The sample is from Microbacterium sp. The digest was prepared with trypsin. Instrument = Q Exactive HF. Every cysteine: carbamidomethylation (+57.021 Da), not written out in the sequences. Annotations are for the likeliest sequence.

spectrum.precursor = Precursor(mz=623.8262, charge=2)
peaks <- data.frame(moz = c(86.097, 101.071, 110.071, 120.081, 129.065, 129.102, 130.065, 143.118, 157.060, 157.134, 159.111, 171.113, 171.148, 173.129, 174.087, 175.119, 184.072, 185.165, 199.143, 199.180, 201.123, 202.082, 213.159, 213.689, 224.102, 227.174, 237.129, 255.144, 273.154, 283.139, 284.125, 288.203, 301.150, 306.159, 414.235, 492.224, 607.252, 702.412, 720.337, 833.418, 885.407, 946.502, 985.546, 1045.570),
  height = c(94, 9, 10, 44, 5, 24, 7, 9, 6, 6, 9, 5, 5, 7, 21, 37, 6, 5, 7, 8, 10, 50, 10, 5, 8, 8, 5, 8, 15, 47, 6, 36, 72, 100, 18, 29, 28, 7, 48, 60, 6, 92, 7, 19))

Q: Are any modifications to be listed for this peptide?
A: None.

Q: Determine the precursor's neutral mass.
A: 1245.638 Da, found by subtracting 1.00728 from the m/z and multiplying the difference by 2.

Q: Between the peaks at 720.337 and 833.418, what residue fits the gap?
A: Measured gap 113.081 versus residue mass 113.084: a match to leucine or isoleucine (L/I).

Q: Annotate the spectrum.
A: y1 +R = 175.12 | y2 +M = 306.16 | y4 +AD = 492.22 | y5 +D = 607.25 | y6 +I = 720.34 | y7 +L = 833.42 | y8 +L = 946.50 | y9 +V = 1045.57 | b2 +NS = 202.08 | b3 +V = 301.15 | b4 +L = 414.24 | b2-H2O = 184.07 | b3-H2O = 283.14 | b3-NH3 = 284.13 | a2 = 174.09 | a3 = 273.15 | internal VL-CO = 185.17 | internal LL-CO = 199.18 | internal VL = 213.16 | internal LL = 227.17 | immonium L/I = 86.10

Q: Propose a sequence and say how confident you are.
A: NSVLLIDADMR (99%)

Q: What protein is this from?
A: non-specific protein-tyrosine kinase (F6W70_12350, A0AAD3ZXN1, Microbacterium maritypicum), residues 296 to 306; the same sequence is also encoded elsewhere (other genes: 2).

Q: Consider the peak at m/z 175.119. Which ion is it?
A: Ion y1 is the peak at m/z 175.119: the last residue (R), charge 1+.